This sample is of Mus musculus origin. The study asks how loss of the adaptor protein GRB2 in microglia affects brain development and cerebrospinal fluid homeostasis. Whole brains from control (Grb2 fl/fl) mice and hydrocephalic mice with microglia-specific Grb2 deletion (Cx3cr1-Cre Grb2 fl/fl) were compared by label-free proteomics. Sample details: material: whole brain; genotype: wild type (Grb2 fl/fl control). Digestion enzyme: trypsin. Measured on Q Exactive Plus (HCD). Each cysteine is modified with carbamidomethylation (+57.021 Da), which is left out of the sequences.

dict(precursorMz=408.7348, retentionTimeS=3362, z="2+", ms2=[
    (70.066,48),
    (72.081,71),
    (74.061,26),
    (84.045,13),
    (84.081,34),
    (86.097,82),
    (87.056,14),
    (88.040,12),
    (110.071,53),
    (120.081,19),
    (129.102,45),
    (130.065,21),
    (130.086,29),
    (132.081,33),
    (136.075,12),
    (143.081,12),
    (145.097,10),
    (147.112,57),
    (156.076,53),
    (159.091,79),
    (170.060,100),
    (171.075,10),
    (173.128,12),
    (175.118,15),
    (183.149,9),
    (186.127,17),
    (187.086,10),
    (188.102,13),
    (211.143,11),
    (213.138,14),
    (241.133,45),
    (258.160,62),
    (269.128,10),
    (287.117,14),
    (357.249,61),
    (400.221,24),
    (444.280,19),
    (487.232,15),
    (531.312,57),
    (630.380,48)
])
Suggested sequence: WVSSPLK, very strong
Modifications: none | Molecular formula: C39H61N9O10 | Precursor mass error: +1.1 ppm | Backbone bonds with an ion: 5 of 6 | Order not shown by the fragments: P5-L6
Ion assignments: 70.066 (imm(P)), 72.081 (imm(V)), 84.081 (imm(K-NH3)), 86.097 (imm(L/I)), 129.102 (y1-H2O), 130.086 (y1-NH3), 147.112 (y1), 159.091 (imm(W)), 183.149 (internal-PL-CO), 211.143 (internal-PL), 258.160 (a2), 357.249 (y3), 400.221 (parent-NH3++), 444.280 (y4), 531.312 (y5), 630.380 (y6)